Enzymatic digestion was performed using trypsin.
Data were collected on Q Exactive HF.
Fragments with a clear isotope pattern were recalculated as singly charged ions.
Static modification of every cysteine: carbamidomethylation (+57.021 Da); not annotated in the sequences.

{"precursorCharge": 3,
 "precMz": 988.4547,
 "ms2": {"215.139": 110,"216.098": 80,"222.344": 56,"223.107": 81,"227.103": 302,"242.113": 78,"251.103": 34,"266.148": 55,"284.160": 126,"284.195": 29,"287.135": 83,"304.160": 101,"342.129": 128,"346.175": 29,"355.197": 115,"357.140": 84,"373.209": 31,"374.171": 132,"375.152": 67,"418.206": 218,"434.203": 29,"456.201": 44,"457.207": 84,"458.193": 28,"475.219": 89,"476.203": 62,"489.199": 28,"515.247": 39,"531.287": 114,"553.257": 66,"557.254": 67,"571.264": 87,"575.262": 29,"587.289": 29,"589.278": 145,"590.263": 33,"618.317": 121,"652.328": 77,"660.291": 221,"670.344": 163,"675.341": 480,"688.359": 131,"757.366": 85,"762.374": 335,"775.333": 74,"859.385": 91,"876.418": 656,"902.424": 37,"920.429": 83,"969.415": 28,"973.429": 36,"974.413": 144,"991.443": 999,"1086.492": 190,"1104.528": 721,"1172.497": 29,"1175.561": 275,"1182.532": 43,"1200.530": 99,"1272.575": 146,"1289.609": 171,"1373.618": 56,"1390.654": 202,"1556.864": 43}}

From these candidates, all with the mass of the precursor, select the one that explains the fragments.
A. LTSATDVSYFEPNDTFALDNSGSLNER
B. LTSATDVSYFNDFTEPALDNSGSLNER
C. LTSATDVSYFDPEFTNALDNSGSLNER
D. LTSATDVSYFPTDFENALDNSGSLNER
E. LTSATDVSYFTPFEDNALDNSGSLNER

Option C, LTSATDVSYFDPEFTNALDNSGSLNER.

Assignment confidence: 0.99
Matched peaks: y9 991.443 | y10 1104.528 | y8 876.418 | y6 675.341 | y7 762.374 | internal PE 227.103 | y11 1175.561 | y3 418.206 | y13 1390.654 | y19-NH3(2+) 1086.492 | y12 1289.609 | b7-H2O 670.344 | y12-NH3 1272.575 | b6 589.278 | y9-NH3 974.413 | internal PEF 374.171 | b7 688.359 | internal DPE 342.129 | b3-H2O 284.160 | y5 618.317 | b4-H2O 355.197 | y4 531.287 | b2 215.139 | y2 304.160 | b11 1200.530 | y8-NH3 859.385 | internal PEFT 475.219 | b6-H2O 571.264 | b8-H2O 757.366 | b9-H2O 920.429 | y2-NH3 287.135 | internal SY-CO 223.107 | internal TN 216.098 | internal SATD 375.152 | y13-NH3 1373.618 | y4(2+) 266.148 | b11-H2O 1182.532 | y9-H2O 973.429 | internal SY 251.103 | b4 373.209 | internal FTNA 434.203 | internal FDPE 489.199